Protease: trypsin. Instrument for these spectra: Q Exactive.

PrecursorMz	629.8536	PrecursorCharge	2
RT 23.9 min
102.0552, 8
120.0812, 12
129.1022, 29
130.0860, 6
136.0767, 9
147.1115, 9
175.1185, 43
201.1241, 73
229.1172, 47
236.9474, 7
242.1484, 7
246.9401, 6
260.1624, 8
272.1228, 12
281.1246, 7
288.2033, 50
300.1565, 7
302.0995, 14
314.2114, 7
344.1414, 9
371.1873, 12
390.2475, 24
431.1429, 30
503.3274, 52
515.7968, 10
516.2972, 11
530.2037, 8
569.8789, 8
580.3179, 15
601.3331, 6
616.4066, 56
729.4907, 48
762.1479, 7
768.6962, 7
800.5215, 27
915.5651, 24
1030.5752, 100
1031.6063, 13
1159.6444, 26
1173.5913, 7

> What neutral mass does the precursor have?
Neutral mass: 1257.693 Da; formula: (m/z − 1.00728) × 2.

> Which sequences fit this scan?
VEDDALILSKR, very high

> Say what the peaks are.
imm. E = 102.0552, y1 = 175.1185, a2 = 201.1241, b2 = 229.1172, int. DAL = 300.1565, int. DDA = 302.0995, b3 = 344.1414, y3 = 390.2475, y4 = 503.3274, y9²⁺ = 515.7968, y9²⁺ isotope = 516.2972, b5 = 530.2037, y10²⁺ = 580.3179, y5 = 616.4066, y6 = 729.4907, y7 = 800.5215, y8 = 915.5651, y9 = 1030.5752, y10 = 1159.6444

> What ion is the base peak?
The signal at m/z 1030.5752 is annotated y9: the last 9 residues (DDALILSKR), charge 1+.

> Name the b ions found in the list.
b2, b3 and b5.